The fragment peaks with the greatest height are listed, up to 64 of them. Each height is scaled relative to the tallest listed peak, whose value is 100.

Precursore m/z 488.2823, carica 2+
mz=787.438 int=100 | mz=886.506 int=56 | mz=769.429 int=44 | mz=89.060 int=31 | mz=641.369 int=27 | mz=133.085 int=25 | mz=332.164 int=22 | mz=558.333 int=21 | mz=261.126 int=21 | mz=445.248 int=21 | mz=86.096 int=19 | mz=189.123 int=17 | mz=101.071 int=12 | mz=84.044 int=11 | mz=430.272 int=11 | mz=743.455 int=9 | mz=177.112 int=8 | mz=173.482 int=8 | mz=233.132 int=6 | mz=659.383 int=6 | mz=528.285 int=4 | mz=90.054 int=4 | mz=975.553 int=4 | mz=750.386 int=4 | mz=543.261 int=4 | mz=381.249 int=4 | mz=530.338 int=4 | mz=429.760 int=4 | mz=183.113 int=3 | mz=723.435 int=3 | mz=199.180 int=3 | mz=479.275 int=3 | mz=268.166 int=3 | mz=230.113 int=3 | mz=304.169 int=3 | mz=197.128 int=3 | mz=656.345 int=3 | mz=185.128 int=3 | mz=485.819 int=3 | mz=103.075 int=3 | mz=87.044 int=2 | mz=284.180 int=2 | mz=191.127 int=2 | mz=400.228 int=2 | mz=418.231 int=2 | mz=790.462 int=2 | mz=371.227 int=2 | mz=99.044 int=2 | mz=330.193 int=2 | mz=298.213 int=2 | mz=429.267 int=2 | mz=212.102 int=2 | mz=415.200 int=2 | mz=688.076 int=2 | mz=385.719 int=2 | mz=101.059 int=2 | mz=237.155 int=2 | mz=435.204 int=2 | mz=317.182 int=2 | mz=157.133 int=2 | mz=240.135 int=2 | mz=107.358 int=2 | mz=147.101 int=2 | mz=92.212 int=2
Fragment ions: {"y1": 90.054, "y2": 189.123, "y3": 317.182, "y4": 418.231, "b2": 261.126, "b3": 332.164, "b4": 445.248, "b5": 558.333, "b6": 659.383, "b7": 787.438, "b8": 886.506, "b2-CH4SO": 197.128, "b3-CH4SO": 268.166, "b4-CH4SO": 381.249, "b6-H2O": 641.369, "b7-CH4SO": 723.435, "b7-H2O": 769.429, "a2": 233.132, "a3": 304.169, "a5": 530.338, "p-H2O++": 479.275, "p": 975.553, "int LA-CO": 157.133, "int LA": 185.128, "int TQ-H2O": 212.102, "int TQ": 230.113, "int LAL": 298.213, "Imm-Q-NH3": 84.044, "Imm-L/I": 86.096, "Imm-Q": 101.071}
Peptide call: M(ox)LALLTQVA, 99%
Chemical formula: C43H78N10O13S
Mass error: +3.1 ppm
Matched intensity: 73%
Bond coverage: 7 of 8
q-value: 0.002
Protein match: Beta-hexosaminidase subunit beta (HEXB, P07686)
Organism: Homo sapiens
Observed mass: 974.550 Da

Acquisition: The biological source of the sample is Homo sapiens. Sample conditions: run type: fraction series; strain: SK-N-MC expressing HLA-A*02:01; material: cells; health: Ewing sarcoma; treatment: untreated; extract: HLA class I peptides (bb7.2 immunoprecipitation); fraction: 2. No protease digestion was performed before the peptides were measured. The instrument in this experiment was Orbitrap Fusion.